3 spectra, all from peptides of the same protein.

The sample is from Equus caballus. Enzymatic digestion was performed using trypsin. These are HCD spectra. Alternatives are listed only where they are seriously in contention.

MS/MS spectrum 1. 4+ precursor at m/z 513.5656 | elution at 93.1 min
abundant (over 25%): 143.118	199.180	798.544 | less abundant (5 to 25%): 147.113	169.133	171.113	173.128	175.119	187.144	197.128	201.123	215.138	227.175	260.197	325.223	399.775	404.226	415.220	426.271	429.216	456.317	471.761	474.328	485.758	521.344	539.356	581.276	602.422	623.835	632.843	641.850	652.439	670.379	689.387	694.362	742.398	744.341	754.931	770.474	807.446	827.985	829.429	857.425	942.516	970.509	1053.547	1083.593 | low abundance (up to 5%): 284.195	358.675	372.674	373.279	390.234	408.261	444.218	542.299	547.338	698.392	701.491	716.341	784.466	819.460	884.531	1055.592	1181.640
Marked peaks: a2 at 143.118, y1 at 147.113, internal PV-CO at 169.133, b2 at 171.113, y3(2+) at 187.144, internal PV at 197.128, internal IL-CO at 199.180, internal TI at 215.138, internal IL at 227.175, y2 at 260.197, b3 at 284.195, internal PVK at 325.223, y3 at 373.279, y7(2+) at 399.775, internal PVKT at 426.271, internal DTAR at 444.218, y8(2+) at 456.317, y4 at 474.328, internal PVKTI at 539.356, y5 at 602.422, internal PVKTIL at 652.439, y6 at 701.491, y13(2+) at 770.474, y7 at 798.544, y14(2+) at 827.985, y15(2+) at 884.531
Rank 1: GILIDTARHYLPVKTILK (99%)

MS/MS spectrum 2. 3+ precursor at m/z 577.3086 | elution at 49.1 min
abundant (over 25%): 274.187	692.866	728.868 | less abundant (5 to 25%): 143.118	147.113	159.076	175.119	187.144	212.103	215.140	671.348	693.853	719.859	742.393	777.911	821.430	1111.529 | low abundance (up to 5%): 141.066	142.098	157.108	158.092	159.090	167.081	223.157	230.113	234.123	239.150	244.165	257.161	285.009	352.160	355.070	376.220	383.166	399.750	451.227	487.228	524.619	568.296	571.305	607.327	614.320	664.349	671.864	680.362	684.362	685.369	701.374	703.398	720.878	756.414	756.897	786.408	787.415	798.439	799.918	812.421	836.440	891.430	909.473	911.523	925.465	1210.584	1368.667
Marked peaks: b2-H2O at 141.066, y1-H2O at 157.108, y1-NH3 at 158.092, b2 at 159.076, imm(W) at 159.090, y1 at 175.119, b3-H2O at 212.103, b3 at 230.113, y2-NH3 at 257.161, y2 at 274.187, internal SRQD at 487.228, y13(3+) at 524.619, precursor-H2O(3+) at 571.305, b11(2+) at 607.327, y10-NH3(2+) at 664.349, b7 at 671.348, y11(2+) at 701.374, b13-H2O(2+) at 719.859, b13(2+) at 728.868, y6-H2O at 742.393, y13-NH3(2+) at 777.911, y14-NH3(2+) at 821.430
Rank 1: ASAVGERLWSRQDVR (99%)

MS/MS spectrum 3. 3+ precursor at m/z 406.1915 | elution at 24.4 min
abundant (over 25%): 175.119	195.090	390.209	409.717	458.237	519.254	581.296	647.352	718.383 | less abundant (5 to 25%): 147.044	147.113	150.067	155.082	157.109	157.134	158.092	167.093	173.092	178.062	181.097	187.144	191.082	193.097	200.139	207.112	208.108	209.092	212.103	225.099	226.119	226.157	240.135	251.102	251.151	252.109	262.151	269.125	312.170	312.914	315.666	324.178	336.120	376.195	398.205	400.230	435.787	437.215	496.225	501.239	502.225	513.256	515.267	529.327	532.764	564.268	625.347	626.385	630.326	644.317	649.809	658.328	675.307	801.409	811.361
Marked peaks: y1-H2O at 157.109, y1-NH3 at 158.092, y1 at 175.119, a2 at 193.097, y2 at 262.151, y5-NH3(2+) at 315.666, y5(2+) at 324.178, b3 at 336.120, y3 at 390.209, y4-H2O at 501.239, y4-NH3 at 502.225, y4 at 519.254, y5-NH3 at 630.326, y5 at 647.352, y6 at 718.383
Rank 1: YGDYAKEQSR (99%)

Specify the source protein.
Beta-hexosaminidase (HEXB, F6VE62).

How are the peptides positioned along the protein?
GILIDTARHYLPVKTILK (185-202), YGDYAKEQSR (407-416), ASAVGERLWSRQDVR (487-501).

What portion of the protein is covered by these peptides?
Of 538 residues, they cover 43 (8%).